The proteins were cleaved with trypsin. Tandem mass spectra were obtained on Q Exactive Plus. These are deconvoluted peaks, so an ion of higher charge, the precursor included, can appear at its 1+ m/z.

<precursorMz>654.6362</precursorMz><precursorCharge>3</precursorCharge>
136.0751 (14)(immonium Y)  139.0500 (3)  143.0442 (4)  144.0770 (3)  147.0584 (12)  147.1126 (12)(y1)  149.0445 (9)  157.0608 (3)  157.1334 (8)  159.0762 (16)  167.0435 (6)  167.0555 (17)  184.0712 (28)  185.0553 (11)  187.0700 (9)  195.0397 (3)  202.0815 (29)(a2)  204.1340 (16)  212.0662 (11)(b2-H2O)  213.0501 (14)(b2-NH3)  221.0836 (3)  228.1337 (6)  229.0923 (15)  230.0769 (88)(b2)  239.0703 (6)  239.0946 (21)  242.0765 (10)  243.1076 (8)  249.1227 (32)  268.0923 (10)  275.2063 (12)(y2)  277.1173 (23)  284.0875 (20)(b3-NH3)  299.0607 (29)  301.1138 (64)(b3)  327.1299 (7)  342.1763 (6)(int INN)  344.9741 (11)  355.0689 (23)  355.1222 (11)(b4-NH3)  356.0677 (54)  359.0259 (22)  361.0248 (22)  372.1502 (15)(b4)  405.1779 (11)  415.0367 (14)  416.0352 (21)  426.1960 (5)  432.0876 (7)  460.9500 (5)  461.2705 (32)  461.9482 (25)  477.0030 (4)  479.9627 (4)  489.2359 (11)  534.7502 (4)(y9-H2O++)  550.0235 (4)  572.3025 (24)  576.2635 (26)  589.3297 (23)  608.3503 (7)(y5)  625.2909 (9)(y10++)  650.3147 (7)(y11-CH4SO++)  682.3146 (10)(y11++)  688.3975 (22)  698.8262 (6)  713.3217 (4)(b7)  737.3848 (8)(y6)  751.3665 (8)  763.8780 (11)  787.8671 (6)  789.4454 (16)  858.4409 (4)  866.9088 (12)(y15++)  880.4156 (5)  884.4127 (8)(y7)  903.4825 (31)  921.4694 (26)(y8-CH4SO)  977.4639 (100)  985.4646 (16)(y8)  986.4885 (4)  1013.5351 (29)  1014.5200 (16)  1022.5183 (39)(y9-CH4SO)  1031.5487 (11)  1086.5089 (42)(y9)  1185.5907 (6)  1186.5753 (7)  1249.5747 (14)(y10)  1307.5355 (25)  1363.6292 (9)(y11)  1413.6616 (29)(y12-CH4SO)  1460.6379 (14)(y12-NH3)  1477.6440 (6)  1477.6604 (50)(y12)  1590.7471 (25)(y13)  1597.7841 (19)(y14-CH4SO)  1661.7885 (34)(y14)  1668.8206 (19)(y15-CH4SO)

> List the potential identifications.
NDAAINNYTTM[Oxidation]ESM[Oxidation]VKK - very strong

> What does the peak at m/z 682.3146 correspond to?
m/z 682.3146 is identified as y11++, representing the last 11 residues (NYTTMESMVKK), charge 2+.

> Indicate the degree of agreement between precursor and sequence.
The deviation from the calculated m/z of 654.6363 is -0.1 ppm.